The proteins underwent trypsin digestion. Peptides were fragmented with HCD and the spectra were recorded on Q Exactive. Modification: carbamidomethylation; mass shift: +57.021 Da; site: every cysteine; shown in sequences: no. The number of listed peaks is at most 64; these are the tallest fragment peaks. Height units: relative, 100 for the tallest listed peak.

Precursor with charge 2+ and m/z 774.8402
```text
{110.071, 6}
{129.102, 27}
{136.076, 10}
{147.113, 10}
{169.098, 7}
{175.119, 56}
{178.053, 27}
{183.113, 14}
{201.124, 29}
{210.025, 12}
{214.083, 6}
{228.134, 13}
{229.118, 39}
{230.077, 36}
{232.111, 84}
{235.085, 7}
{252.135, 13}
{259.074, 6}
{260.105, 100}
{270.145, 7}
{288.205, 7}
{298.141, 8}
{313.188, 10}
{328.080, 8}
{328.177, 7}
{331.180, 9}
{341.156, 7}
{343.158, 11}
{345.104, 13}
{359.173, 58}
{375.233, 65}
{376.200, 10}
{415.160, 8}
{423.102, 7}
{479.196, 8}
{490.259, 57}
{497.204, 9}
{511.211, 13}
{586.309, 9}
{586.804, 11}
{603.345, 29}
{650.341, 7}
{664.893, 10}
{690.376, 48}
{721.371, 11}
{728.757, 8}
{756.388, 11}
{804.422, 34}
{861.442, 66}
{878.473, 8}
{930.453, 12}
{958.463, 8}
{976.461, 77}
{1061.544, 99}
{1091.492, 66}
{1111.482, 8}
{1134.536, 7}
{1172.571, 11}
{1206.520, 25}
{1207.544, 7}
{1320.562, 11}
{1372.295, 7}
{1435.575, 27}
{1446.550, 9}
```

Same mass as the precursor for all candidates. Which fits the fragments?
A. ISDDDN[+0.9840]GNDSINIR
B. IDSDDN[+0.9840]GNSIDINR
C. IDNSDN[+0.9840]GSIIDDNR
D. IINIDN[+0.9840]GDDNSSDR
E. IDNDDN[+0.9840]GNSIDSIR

E, IDNDDN[+0.9840]GNSIDSIR. Compare the matched b and y ions: 4 for A, 4 for B, 6 for C, 2 for D and 15 for E.

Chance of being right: 99%
Fragment ions: 976.461: y9, 861.442: y8, 1091.492: y10, 375.233: y3, 490.259: y4, 175.119: y1, 690.376: y6, 229.118: b2, 230.077: internal DN, 804.422: y7, 201.124: a2, 603.345: y5, 1435.575: y13, 1206.520: y11, 345.104: internal DND, 1320.562: y12, 343.158: b3, 586.309: y5-17, 958.463: y9-18, 288.205: y2